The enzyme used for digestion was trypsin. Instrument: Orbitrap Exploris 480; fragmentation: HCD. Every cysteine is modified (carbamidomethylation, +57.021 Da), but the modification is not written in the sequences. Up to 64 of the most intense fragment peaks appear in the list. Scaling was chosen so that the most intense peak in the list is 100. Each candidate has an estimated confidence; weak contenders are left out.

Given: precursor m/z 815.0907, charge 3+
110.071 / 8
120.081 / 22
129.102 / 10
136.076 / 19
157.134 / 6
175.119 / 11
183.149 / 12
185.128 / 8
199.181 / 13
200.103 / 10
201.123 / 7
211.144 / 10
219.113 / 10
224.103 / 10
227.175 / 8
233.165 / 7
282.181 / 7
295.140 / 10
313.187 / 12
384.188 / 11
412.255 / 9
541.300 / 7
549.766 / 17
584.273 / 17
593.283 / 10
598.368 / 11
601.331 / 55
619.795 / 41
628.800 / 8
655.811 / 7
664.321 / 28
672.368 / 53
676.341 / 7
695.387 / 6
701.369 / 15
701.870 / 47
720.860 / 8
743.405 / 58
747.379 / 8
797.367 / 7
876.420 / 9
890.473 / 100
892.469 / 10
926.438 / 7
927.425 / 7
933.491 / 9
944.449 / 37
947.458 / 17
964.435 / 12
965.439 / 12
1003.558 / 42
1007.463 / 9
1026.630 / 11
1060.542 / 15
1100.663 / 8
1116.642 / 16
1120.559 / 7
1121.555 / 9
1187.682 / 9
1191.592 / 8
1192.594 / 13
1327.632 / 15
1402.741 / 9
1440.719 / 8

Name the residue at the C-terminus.
Arginine, symbol R.

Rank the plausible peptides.
QALVEQM[Oxidation]QPGSAALIFAAPEVTR, probability 0.99

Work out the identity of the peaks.
175.12 y1, 601.33 y5, 672.37 y6, 743.41 y7, 890.47 y8, 1003.56 y9, 1116.64 y10, 1187.68 y11, 200.10 b2, 313.19 b3, 412.26 b4, 541.30 b5, 944.45 b8, 1327.63 b13, 1440.72 b14, 926.44 b8-18, 927.43 b8-17, 1121.56 b11-64, 1192.59 b12-64, 157.13 int. AL-28, 185.13 int. AL, 199.18 int. LI-28, 201.12 int. VT, 219.11 int. FA, 227.18 int. LI, 384.19 int. PGSAA, 120.08 Imm-F

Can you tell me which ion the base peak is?
m/z 890.473 is y8: the last 8 residues (FAAPEVTR), charge 1+.

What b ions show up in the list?
b2, b3, b4, b5, b8, b13 and b14.

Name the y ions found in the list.
y1, y5, y6, y7, y8, y9, y10 and y11.

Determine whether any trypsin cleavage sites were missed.
There are none.